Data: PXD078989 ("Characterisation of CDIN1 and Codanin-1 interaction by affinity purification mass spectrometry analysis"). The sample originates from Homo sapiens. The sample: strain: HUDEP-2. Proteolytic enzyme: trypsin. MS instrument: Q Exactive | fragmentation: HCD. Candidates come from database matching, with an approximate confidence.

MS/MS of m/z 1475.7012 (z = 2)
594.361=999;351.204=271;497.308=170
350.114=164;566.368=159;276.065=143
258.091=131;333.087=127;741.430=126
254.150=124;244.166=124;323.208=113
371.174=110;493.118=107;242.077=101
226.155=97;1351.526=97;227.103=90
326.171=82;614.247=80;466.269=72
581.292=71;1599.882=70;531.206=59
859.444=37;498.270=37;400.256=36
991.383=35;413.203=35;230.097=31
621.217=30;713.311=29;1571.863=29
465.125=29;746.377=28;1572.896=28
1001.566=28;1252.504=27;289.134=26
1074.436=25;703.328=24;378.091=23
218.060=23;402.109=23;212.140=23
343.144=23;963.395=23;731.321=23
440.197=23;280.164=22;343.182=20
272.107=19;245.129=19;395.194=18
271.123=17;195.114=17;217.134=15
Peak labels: 244.17 (y2+) | 400.26 (y3+) | 497.31 (y4+) | 594.36 (y5+) | 741.43 (y6+) | 1599.88 (y14+) | 276.07 (b2+) | 333.09 (b3+) | 493.12 (b4+) | 621.22 (b5+) | 991.38 (b8+) | 1351.53 (b11+) | 226.16 (y2-H2O+) | 465.13 (a4+) | 195.11 (int(PP)) | 217.13 (int(FP-CO)) | 218.06 (int(C(cam)G)) | 227.10 (int(PE)) | 230.10 (int(PC(cam)-CO)) | 245.13 (int(FP)) | 254.15 (int(PK(fo))) | 258.09 (int(PC(cam))) | 289.13 (int(C(cam)K)) | 326.17 (int(VPE)) | 351.20 (int(PPK(fo))) | 371.17 (int(PC(cam)I)) | 378.09 (int(C(cam)GC(cam))) | 413.20 (int(PEVS)) | 498.27 (int(FPPK(fo))) | 531.21 (int(PC(cam)IC(cam))) | 731.32 (int(PC(cam)IC(cam)TV))
Leading candidate: DC(cam)GC(cam)KPC(cam)IC(cam)TVPEVSSVFIFPPK(fo)PK, favoured, 65%; alternatively DC(cam)GC(cam)KPC(cam)IC(cam)TVPEVSSVFIFPPKPK(fo), outside chance, 20%; alternatively something else, outside chance, 15%